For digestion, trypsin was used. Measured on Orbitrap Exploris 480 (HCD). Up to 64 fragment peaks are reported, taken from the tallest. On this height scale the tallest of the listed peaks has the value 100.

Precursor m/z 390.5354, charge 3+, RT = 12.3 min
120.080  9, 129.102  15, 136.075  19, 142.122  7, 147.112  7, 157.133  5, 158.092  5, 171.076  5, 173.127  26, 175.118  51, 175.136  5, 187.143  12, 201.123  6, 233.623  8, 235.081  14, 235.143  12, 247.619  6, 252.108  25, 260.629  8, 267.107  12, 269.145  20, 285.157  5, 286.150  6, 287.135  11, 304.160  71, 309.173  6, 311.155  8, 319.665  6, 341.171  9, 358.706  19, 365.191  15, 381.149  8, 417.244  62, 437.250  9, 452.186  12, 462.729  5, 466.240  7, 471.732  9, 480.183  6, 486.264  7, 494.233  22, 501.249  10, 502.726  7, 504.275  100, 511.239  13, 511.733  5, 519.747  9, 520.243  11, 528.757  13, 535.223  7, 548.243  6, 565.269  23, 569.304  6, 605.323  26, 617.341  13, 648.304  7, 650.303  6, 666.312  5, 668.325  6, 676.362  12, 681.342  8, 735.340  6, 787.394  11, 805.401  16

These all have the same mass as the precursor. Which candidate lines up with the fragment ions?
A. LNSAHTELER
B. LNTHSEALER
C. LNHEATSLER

C

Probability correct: 0.99
Ions assigned: 158.092 = y1-NH3, 173.127 = int. SL-CO, 175.118 = y1, 201.123 = int. SL, 247.619 = b4^2, 252.108 = int. NH, 267.107 = int. HE, 286.150 = y2-H2O, 287.135 = y2-NH3, 304.160 = y2, 365.191 = b3, 381.149 = int. NHE, 417.244 = y3, 452.186 = int. NHEA, 462.729 = y8-H2O^2, 466.240 = a4, 471.732 = y8^2, 486.264 = y4-H2O, 494.233 = b4, 504.275 = y4, 519.747 = y9-H2O^2, 520.243 = y9-NH3^2, 528.757 = y9^2, 548.243 = b5-NH3, 565.269 = b5, 605.323 = y5, 648.304 = b6-H2O, 666.312 = b6, 676.362 = y6, 735.340 = b7-H2O, 787.394 = y7-H2O, 805.401 = y7